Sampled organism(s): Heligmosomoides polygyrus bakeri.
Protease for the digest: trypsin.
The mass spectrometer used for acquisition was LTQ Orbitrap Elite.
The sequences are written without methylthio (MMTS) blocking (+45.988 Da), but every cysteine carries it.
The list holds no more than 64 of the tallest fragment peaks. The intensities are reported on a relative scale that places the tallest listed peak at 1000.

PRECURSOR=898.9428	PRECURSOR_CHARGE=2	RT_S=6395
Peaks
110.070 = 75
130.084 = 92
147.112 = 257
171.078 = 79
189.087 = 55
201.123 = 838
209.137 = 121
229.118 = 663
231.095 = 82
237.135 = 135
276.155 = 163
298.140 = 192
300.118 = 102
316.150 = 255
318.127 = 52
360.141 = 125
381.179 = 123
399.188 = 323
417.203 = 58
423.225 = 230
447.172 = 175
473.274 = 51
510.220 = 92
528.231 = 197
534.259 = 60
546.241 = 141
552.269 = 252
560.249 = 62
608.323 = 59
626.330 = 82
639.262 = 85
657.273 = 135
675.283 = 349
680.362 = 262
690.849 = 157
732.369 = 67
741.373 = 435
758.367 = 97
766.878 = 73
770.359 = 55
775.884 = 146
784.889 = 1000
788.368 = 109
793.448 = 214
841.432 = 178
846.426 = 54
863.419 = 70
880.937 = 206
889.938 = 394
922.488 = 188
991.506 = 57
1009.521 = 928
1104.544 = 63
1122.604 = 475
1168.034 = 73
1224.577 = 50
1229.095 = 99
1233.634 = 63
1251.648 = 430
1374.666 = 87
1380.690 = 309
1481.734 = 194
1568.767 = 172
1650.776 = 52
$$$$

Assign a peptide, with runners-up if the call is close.
DLSTEEISELKEFEK (secure)

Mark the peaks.
147.112 y1+; 276.155 y2+; 423.225 y3+; 552.269 y4+; 680.362 y5+; 793.448 y6+; 922.488 y7+; 1009.521 y8+; 1122.604 y9+; 1251.648 y10+; 626.330 y10++; 1380.690 y11+; 690.849 y11++; 1481.734 y12+; 741.373 y12++; 1568.767 y13+; 784.889 y13++; 841.432 y14++; 229.118 b2+; 316.150 b3+; 417.203 b4+; 546.241 b5+; 675.283 b6+; 788.368 b7+; 1374.666 b12+; 1650.776 b14+; 130.084 y1-NH3+; 534.259 y4-H2O+; 991.506 y8-H2O+; 1233.634 y10-H2O+; 732.369 y12-H2O++; 775.884 y13-H2O++; 298.140 b3-H2O+; 399.188 b4-H2O+; 528.231 b5-H2O+; 657.273 b6-H2O+; 770.359 b7-H2O+; 201.123 a2+; 889.938 p-H2O++; 171.078 int. ST-H2O; 189.087 int. ST; 300.118 int. STE-H2O; 318.127 int. STE; 360.141 int. TEE; 447.172 int. STEE

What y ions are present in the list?
y1, y2, y3, y4, y5, y6, y7, y8, y9, y10, y11, y12, y13 and y14.